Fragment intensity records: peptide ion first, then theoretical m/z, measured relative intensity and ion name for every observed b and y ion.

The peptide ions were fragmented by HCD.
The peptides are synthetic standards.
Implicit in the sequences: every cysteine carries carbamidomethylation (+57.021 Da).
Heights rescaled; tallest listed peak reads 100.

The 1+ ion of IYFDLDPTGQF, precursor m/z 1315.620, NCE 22
277.155 <1%> [b2]
294.145 <1%> [y2]
351.166 <1%> [y3]
424.223 <1%> [b3]
452.214 <1%> [y4]
539.250 <3%> [b4]
549.267 <100%> [y5]
652.334 <3%> [b5]
664.294 <25%> [y6]
767.361 <19%> [b6]
777.378 <5%> [y7]
864.414 <2%> [b7]
892.405 <5%> [y8]
965.461 <10%> [b8]
1022.483 <12%> [b9]
1039.473 <16%> [y9]
1150.542 <38%> [b10]
1202.536 <1%> [y10]

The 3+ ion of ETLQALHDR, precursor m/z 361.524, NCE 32
175.119 <92%> [y1]
214.106 <93%> [y3++]
231.098 <2%> [b2]
270.648 <30%> [y4++]
290.146 <58%> [y2]
306.167 <20%> [y5++]
370.196 <4%> [y6++]
426.738 <4%> [y7++]
427.205 <100%> [y3]
540.289 <51%> [y4]
611.326 <60%> [y5]
739.385 <17%> [y6]

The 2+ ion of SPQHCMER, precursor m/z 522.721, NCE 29
175.119 <26%> [y1]
185.092 <25%> [b2]
304.162 <5%> [y2]
366.649 <27%> [y5++]
430.679 <15%> [y6++]
435.202 <13%> [y3]
435.665 <7%> [b7++]
450.210 <5%> [b4]
479.205 <98%> [y7++]
595.233 <62%> [y4]
732.292 <100%> [y5]
860.350 <34%> [y6]

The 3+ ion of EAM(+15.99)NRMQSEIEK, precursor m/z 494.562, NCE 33
147.113 <58%> [y1]
201.087 <11%> [b2]
276.155 <40%> [y2]
303.161 <1%> [y5++]
348.122 <1%> [b3]
389.239 <34%> [y3]
510.761 <32%> [y8++]
518.282 <17%> [y4]
567.782 <100%> [y9++]
605.314 <75%> [y5]
641.300 <40%> [y10++]
676.818 <11%> [y11++]
733.373 <18%> [y6]
749.307 <2%> [b6]
864.413 <15%> [y7]
877.365 <2%> [b7]
964.398 <3%> [b8]

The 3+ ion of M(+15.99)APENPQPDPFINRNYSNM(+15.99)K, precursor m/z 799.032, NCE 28
219.080 <31%> [b2]
495.223 <7%> [y4]
559.218 <11%> [b5]
700.343 <47%> [y11++]
757.856 <6%> [y12++]
806.383 <51%> [y13++]
918.939 <100%> [y15++]
975.960 <28%> [y16++]
1040.481 <7%> [y17++]
1089.008 <57%> [y18++]
1399.679 <13%> [y11]

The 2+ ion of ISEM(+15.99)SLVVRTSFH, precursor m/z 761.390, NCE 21
156.077 <100%> [y1]
201.123 <3%> [b2]
303.145 <25%> [y2]
330.166 <3%> [b3]
390.177 <7%> [y3]
477.201 <9%> [b4]
491.225 <12%> [y4]
564.233 <9%> [b5]
596.811 <31%> [y10++]
647.326 <52%> [y5]
661.332 <64%> [y11++]
677.317 <15%> [b6]
683.855 <7%> [b12++]
704.848 <50%> [y12++]
746.394 <57%> [y6]
776.386 <17%> [b7]
845.463 <39%> [y7]
875.454 <13%> [b8]
958.547 <14%> [y8]
1031.555 <9%> [b9]
1045.579 <20%> [y9]
1132.603 <6%> [b10]
1192.614 <6%> [y10]
1219.635 <17%> [b11]
1366.703 <87%> [b12]

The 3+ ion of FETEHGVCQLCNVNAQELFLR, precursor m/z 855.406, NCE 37
175.119 <70%> [y1]
435.271 <26%> [y3]
548.355 <53%> [y4]
677.398 <16%> [y5]
805.457 <38%> [y6]
876.494 <42%> [y7]
960.388 <15%> [b8]
990.537 <100%> [y8]
1088.447 <38%> [b9]
1201.531 <26%> [b10]
1203.648 <23%> [y10]
1363.679 <17%> [y11]

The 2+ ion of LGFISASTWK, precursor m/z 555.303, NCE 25
147.113 <12%> [y1]
171.113 <23%> [b2]
318.181 <50%> [b3]
431.265 <18%> [b4]
434.240 <7%> [y3]
470.250 <40%> [y8++]
498.761 <7%> [y9++]
518.297 <8%> [b5]
521.272 <14%> [y4]
592.309 <21%> [y5]
679.341 <100%> [y6]
792.425 <50%> [y7]
939.493 <17%> [y8]
996.515 <28%> [y9]

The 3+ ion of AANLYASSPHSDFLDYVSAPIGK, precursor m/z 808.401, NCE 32
143.081 <24%> [b2]
147.113 <4%> [y1]
204.134 <33%> [y2]
257.124 <94%> [b3]
317.218 <5%> [y3]
370.208 <21%> [b4]
414.271 <100%> [y4]
485.308 <16%> [y5]
533.272 <5%> [b5]
572.340 <33%> [y6]
604.309 <2%> [b6]
607.775 <1%> [b12++]
671.409 <12%> [y7]
691.341 <1%> [b7]
774.888 <10%> [y14++]
778.373 <1%> [b8]
795.365 <1%> [b15++]
823.415 <25%> [y15++]
834.472 <11%> [y8]
866.931 <4%> [y16++]
910.447 <9%> [y17++]
945.965 <19%> [y18++]
949.499 <10%> [y9]
1012.485 <1%> [b10]
1027.497 <23%> [y19++]
1062.583 <5%> [y10]
1084.039 <4%> [y20++]
1141.060 <1%> [y21++]
1209.651 <4%> [y11]
1214.544 <2%> [b12]
1324.678 <4%> [y12]
1361.612 <1%> [b13]
1411.710 <8%> [y13]
1548.769 <2%> [y14]
1589.723 <1%> [b15]
1645.822 <4%> [y15]
1732.854 <1%> [y16]
1851.855 <1%> [b17]

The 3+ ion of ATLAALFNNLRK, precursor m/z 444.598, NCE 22
147.113 <1%> [y1]
173.092 <15%> [b2]
286.176 <2%> [b3]
303.214 <1%> [y2]
322.696 <1%> [y5++]
357.213 <2%> [b4]
396.230 <4%> [y6++]
416.298 <1%> [y3]
428.250 <1%> [b5]
452.772 <8%> [y7++]
488.290 <29%> [y8++]
523.809 <66%> [y9++]
530.341 <1%> [y4]
580.351 <100%> [y10++]
630.875 <15%> [y11++]
644.384 <4%> [y5]
791.452 <5%> [y6]
904.536 <1%> [y7]
975.573 <1%> [y8]
1046.611 <1%> [y9]